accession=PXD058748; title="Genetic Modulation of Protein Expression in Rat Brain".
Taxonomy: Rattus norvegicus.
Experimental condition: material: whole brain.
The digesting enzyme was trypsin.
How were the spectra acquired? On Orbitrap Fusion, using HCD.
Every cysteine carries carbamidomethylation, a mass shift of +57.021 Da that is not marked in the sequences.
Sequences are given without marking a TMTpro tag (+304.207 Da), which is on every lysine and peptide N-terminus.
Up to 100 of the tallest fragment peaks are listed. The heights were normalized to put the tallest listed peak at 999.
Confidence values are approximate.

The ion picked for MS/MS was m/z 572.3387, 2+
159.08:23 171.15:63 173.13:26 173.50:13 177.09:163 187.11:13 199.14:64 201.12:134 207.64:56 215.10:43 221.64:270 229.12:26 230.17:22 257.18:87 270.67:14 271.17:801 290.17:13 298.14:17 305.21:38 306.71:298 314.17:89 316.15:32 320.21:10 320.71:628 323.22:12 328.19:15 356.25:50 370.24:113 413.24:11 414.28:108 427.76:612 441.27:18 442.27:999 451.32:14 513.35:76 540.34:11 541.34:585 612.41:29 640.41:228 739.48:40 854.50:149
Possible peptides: {"HVVVDLSA": "secure"}
PTMs: only the fixed ones
Formula: C45[13C]7H87N11[15N]2O15
Monoisotopic mass: 1142.6620 Da
Precursor mass error: +0.7 ppm
Matched intensity: 62%
Bonds covered: 6 of 7
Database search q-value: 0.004
Taxon: Rattus norvegicus
Measured neutral mass: 1142.663 Da
Residues whose order the peaks leave open: S7-A8
Peak assignments:
159.08	y2-H2O
171.15	internal VV-CO
173.13	internal LS-CO
177.09	y2
187.11	internal VD-CO
199.14	internal VV
201.12	internal LS
215.10	internal VD
229.12	internal DL
290.17	y3
298.14	internal DLS-H2O
305.21	cleaved tag
314.17	internal VVD
316.15	internal DLS
328.19	internal VDL
370.24	b4++
413.24	internal VVVD
414.28	a1
427.76	b5++
442.27	b1
513.35	a2
541.34	b2
612.41	a3
640.41	b3
739.48	b4
854.50	b5